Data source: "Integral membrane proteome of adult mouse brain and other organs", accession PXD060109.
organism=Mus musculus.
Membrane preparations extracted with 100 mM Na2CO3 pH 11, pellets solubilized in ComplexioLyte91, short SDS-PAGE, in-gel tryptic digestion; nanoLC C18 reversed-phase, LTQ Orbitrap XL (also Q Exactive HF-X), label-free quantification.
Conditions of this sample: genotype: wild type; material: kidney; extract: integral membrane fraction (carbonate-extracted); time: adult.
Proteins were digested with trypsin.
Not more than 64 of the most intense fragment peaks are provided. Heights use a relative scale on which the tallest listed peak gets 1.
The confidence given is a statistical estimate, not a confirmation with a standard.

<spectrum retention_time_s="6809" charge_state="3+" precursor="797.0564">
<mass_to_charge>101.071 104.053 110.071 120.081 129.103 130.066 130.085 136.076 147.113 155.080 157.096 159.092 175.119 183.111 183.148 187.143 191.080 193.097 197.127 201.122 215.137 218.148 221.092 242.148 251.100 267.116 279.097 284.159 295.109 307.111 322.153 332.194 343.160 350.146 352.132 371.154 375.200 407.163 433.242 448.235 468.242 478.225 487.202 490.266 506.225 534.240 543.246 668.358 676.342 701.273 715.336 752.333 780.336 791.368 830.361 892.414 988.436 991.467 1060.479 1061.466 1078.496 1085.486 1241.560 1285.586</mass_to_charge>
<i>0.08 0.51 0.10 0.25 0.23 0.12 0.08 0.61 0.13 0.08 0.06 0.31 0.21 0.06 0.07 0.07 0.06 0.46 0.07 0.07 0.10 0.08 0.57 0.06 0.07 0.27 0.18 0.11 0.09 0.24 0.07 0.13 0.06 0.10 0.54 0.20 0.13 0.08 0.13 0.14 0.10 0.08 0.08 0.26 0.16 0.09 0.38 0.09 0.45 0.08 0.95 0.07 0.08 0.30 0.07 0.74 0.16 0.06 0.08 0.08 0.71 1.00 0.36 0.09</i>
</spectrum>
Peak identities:
y1	175.119
y3	375.200
y6	715.336
y7	830.361
y9	988.436
y10	1085.486
y10^2	543.246
b2	279.097
b5	506.225
b10	991.467
y10-H2O^2	534.240
a2	251.100
internal DVGA	343.160
internal PGTD	371.154
immonium Q	101.071
immonium Y	136.076
Top candidate: YDVGAPSSITISLPGTDPQDAER (prob. 90%)
PTMs: none; Calculated mass: 2388.1445 Da; Error: +1.2 ppm; Explained intensity: 33%; Protein: Transmembrane protein 115 (Tmem115, Q9WUH1); Protein positions: 260-282; Protein's organism: Mus musculus